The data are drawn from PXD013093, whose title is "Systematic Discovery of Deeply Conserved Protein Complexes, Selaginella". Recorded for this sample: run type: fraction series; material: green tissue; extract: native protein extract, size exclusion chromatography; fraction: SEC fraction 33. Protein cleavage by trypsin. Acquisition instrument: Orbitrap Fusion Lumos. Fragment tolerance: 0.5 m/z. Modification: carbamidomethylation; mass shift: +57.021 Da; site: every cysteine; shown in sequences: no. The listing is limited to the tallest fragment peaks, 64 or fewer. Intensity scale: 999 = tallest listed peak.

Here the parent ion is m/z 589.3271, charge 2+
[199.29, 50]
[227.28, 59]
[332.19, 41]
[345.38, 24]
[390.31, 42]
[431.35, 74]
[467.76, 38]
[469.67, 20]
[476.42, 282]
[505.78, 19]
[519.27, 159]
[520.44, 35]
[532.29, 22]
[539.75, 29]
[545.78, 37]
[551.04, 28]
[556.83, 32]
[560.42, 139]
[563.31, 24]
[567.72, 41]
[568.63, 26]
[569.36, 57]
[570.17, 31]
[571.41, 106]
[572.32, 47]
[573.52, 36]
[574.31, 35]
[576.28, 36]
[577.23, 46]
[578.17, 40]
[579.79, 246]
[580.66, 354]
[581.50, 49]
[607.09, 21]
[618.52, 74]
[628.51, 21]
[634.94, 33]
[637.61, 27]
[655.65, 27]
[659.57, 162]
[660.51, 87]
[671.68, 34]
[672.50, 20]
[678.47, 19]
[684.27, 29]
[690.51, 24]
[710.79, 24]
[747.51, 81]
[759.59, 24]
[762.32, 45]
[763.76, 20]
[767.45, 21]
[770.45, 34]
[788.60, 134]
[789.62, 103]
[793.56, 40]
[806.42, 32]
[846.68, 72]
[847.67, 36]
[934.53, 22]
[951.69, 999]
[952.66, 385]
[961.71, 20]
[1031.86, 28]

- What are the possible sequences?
  LLYEVEVNAK - 99%

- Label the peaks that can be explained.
  199.29 -> a2+ | 227.28 -> b2+ | 332.19 -> y3+ | 390.31 -> b3+ | 431.35 -> y4+ | 476.42 -> y8++ | 519.27 -> b4+ | 520.44 -> b4+ isotope | 560.42 -> y5+ | 580.66 -> p-H2O++ | 618.52 -> b5+ | 659.57 -> y6+ | 660.51 -> y6+ isotope | 747.51 -> b6+ | 770.45 -> y7-H2O+ | 788.60 -> y7+ | 846.68 -> b7+ | 847.67 -> b7+ isotope | 934.53 -> y8-NH3+ | 951.69 -> y8+ | 952.66 -> y8+ isotope

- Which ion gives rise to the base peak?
  What appears at m/z 951.69 is y8+, namely the last 8 residues (YEVEVNAK), charge 1+.